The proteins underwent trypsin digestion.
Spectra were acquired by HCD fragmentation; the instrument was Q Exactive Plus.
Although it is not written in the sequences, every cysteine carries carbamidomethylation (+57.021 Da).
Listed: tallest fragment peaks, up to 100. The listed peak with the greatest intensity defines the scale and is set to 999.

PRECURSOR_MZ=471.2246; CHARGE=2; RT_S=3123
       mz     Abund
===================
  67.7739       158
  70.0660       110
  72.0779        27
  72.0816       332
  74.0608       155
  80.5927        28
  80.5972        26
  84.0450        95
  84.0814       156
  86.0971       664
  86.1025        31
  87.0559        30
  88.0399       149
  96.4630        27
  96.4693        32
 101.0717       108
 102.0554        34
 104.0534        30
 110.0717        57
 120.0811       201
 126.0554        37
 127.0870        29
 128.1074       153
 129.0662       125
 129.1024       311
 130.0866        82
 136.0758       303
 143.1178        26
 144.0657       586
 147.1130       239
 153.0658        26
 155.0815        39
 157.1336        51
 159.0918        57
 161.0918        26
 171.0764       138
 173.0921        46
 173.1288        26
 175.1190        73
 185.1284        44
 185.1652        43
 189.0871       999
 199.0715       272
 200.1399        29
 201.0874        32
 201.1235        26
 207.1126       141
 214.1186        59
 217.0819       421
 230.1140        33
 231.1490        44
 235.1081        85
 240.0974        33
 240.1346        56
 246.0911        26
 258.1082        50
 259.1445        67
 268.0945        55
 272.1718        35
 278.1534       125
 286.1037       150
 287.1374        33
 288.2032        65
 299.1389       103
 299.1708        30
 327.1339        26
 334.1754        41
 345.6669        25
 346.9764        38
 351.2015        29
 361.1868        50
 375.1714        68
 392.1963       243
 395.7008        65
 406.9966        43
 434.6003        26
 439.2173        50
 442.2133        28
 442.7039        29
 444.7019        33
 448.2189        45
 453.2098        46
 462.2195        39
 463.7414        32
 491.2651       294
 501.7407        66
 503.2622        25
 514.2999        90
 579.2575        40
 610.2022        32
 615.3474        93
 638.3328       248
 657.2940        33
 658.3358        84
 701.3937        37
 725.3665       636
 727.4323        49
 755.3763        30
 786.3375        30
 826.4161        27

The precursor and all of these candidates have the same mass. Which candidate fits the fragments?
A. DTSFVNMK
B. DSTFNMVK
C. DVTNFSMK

Answer: A, DTSFVNMK.

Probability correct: 99%
Ion assignments:
  72.08 immonium V
  74.06 immonium T
  84.08 immonium K-NH3
  87.06 immonium N
  88.04 a1
  104.05 immonium M
  120.08 immonium F
  129.10 y1-H2O
  130.09 y1-NH3
  147.11 y1
  189.09 a2
  199.07 b2-H2O
  207.11 SF-CO internal
  214.12 VN internal
  217.08 b2
  235.11 SF internal
  246.09 NM internal
  278.15 y2
  286.10 b3-H2O
  334.18 SFV internal
  361.19 FVN internal
  375.17 y3-NH3
  392.20 y3
  448.22 SFVN internal
  462.22 p-H2O 2+
  491.27 y4
  638.33 y5
  725.37 y6
  826.42 y7